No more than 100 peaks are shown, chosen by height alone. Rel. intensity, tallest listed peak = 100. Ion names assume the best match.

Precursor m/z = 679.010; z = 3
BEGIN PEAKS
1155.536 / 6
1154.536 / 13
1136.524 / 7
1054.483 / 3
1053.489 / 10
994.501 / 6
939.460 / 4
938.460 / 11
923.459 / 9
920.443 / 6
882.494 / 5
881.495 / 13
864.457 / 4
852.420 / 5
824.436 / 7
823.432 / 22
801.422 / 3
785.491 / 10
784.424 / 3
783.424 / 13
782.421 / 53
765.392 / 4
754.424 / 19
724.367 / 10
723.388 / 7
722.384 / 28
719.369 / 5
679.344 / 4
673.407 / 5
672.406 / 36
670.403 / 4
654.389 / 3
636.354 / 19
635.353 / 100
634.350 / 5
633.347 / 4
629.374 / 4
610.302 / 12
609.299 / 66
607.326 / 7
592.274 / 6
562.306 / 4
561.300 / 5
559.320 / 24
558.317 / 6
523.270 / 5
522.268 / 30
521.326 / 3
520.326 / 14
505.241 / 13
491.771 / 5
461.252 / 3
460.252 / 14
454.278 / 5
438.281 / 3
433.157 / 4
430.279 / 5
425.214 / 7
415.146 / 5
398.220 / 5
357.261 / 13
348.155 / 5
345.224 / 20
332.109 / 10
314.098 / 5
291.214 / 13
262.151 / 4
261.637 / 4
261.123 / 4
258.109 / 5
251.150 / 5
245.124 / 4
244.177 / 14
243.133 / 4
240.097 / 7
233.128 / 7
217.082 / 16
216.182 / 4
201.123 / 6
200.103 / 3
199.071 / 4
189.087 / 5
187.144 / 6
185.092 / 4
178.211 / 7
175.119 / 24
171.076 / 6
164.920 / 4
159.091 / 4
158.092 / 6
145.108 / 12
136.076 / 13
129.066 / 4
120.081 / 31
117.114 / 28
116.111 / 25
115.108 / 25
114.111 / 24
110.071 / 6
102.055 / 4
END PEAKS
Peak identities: {"175.12": "y1", "262.15": "y2", "425.21": "y3", "522.27": "y4", "261.64": "y4(2+)", "609.30": "y5", "722.38": "y6", "823.43": "y7", "938.46": "y8", "1053.49": "y9", "1154.54": "y10", "244.18": "b1", "357.26": "b2", "520.33": "b3", "635.35": "b4", "782.42": "b5", "881.50": "b6", "158.09": "y1-17", "245.12": "y2-17", "505.24": "y4-17", "592.27": "y5-17", "920.44": "y8-18", "1136.52": "y10-18", "216.18": "a1", "754.42": "a5", "185.09": "int SP", "189.09": "int TD-28", "199.07": "int TD-18", "201.12": "int VT", "217.08": "int TD", "233.13": "int PY-28", "261.12": "int PY", "314.10": "int TDD-18", "332.11": "int TDD", "348.16": "int SPY", "433.16": "int TDDT", "120.08": "F immonium", "136.08": "Y immonium", "145.11": "intact tag", "114.11": "reporter", "115.11": "reporter", "116.11": "reporter", "117.11": "reporter", "521.33": "b3 13C", "523.27": "y4 13C", "610.30": "y5 13C", "636.35": "b4 13C", "723.39": "y6 13C", "783.42": "b5 13C", "784.42": "b5 13C2", "824.44": "y7 13C", "882.49": "b6 13C", "939.46": "y8 13C", "1054.48": "y9 13C", "1155.54": "y10 13C"}
Putative peptide: [iTRAQ4plex]-VLYDFVTDDTISPYSR (confidence 0.99)
Modified residues: an iTRAQ 4-plex tag on the N-terminus
Cleavages seen: 15 of 15
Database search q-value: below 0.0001
Organism: Mus musculus
Neutral mass: 2034.008 Da
Stretches of unproven order: none

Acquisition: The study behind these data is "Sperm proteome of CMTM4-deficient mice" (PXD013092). The sample analysed here came from Mus musculus. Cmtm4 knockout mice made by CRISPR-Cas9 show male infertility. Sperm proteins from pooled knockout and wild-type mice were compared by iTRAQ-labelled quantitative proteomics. The sample: material: sperm; itraq mix: Cmtm4 knockout and wild type. Digest: trypsin. Data acquired on Q Exactive.